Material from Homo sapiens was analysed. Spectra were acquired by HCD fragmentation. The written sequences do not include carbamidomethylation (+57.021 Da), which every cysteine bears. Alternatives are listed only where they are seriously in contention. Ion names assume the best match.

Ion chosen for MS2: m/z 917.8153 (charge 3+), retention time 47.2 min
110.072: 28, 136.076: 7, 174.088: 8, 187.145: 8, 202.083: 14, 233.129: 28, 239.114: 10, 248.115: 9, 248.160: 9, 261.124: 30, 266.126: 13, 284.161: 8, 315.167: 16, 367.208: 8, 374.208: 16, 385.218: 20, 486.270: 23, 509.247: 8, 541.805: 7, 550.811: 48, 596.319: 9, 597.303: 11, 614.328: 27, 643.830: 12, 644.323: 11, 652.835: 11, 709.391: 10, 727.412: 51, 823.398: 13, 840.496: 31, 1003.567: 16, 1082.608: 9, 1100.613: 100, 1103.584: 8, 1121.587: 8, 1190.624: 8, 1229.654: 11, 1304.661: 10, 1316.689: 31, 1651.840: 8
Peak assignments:
248.160	y2
385.218	y3
486.270	y4
614.328	y5
727.412	y6
840.496	y7
1003.567	y8
1100.613	y9
550.811	y9²⁺
1229.654	y10
1316.689	y11
1190.624	y21²⁺
202.083	b2
315.167	b3
1651.840	b16
367.208	y3-H2O
596.319	y5-H2O
597.303	y5-NH3
1082.608	y9-H2O
541.805	y9-H2O²⁺
1304.661	b13-H2O
652.835	b13-H2O²⁺
174.088	a2
233.129	internal-PY-CO
239.114	internal-TH
261.124	internal-PY
374.208	internal-PYI
110.072	imm H
136.076	imm Y
Potential peptides: {"NSLGNSLHPTVTTISEPYIIQTHTK": 0.99}
Mods: none; Formula: C121H195N33O40; Monoisotopic mass: 2750.4239 Da; Precursor mass error: +0.1 ppm; Share of listed intensity explained: 85%; Cleavages seen: 13 of 24; From protein: Leucine-rich repeat-containing protein 4 (LRRC4, Q9HBW1); Residues whose order the peaks leave open: N1-S2, N5-I14, T24-K25